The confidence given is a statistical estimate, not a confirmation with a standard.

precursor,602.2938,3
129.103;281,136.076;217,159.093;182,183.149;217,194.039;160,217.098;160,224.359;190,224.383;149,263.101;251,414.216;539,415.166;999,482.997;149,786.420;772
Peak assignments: 129.10: y1-H2O; 159.09: immonium W; 263.10: b2; 786.42: y6
Sequence: FDLGAGGAAQMPLDQWK (confidence 0.60)

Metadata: Organism(s): Sordaria macrospora. Sample details: material: mycelium, biotin affinity-enriched proteins; medium: Biomalt maize medium. Protein cleavage by trypsin. Note that the instrument was Q Exactive HF. Note that fragments of known charge are reported as if singly charged.